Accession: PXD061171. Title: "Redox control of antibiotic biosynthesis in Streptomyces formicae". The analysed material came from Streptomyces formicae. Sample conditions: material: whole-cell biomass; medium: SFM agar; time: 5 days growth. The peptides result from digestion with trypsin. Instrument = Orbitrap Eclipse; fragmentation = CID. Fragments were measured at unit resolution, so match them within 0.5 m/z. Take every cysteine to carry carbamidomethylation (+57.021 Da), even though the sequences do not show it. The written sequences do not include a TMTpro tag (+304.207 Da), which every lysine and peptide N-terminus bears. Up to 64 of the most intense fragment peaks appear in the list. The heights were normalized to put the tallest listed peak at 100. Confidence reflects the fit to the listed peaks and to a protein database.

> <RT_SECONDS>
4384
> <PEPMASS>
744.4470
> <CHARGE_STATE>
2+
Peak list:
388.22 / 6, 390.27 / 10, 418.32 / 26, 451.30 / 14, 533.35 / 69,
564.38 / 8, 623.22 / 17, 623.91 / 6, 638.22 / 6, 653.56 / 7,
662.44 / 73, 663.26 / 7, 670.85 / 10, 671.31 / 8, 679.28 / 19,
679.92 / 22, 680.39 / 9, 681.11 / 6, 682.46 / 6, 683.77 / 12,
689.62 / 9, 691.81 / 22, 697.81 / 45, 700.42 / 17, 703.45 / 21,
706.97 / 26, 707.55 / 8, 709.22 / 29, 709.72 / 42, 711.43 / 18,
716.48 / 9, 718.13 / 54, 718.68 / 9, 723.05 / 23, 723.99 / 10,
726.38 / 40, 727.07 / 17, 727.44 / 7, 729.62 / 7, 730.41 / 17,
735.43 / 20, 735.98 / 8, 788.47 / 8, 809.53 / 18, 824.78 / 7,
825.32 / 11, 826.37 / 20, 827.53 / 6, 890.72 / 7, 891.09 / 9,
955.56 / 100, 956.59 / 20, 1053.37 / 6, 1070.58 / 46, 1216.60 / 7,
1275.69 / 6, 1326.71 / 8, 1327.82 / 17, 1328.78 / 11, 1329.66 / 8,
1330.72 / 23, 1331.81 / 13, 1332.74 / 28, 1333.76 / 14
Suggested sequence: IDGVVLNAGIGR
ID confidence: 90%
Mods: only the fixed ones; Theoretical neutral mass: 1486.8792 Da; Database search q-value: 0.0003; Organism: Streptomyces formicae; Order not shown by the fragments: G3-V4, L6-R12
Assigned peaks: y7 = 700.42, y10 = 955.56, y11 = 1070.58, b1 = 418.32, b2 = 533.35, b4 = 689.62, b5 = 788.47, y7-H2O = 682.46, b4-H2O = 671.31, a1 = 390.27, prec-H2O²⁺ = 735.43, y10 M+1 = 956.59